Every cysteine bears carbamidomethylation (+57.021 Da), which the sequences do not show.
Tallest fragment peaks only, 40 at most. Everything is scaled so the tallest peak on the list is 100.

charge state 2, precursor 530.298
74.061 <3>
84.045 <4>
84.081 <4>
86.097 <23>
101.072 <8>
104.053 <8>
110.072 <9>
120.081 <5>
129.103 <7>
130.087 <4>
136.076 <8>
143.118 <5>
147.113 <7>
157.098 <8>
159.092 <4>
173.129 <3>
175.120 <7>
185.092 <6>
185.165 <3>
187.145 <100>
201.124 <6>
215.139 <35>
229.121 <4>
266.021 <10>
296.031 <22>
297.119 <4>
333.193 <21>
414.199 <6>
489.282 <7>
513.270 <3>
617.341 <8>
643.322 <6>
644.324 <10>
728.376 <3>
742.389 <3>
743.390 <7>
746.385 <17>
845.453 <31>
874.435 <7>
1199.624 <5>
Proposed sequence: TLVEQGVWK
Certainty: 99%
Molecular formula: C49H78N12O14
Matched intensity: 68%
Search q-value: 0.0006
Organism: Sordaria macrospora
Stretches of unproven order: T1-L2, G6-V7
Marked peaks: 74.061 = a1 | 84.045 = E-H2O immonium | 84.081 = K-NH3 immonium | 86.097 = L/I immonium | 101.072 = Q immonium | 129.103 = y1-H2O | 130.087 = y1-NH3 | 147.113 = y1 | 157.098 = int. GV | 159.092 = W immonium | 187.145 = a2 | 215.139 = b2 | 333.193 = y2 | 414.199 = int. VEQG | 489.282 = y4 | 617.341 = y5 | 728.376 = y6-H2O | 746.385 = y6 | 845.453 = y7

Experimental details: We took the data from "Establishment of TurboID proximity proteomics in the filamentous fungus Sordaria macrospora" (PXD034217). The material is from Sordaria macrospora. Recorded for this sample: material: mycelium; medium: Sordaria Westergaard's medium with 50 nM biotin and 40 mg/L arginine; time: 4 days growth; treatment: biotin boost 10 µM, 30 min; extract: biotin affinity purification (Strep-Tactin). The sample was digested using trypsin. Data were collected on Q Exactive HF. Note that fragments of known charge are reported as if singly charged.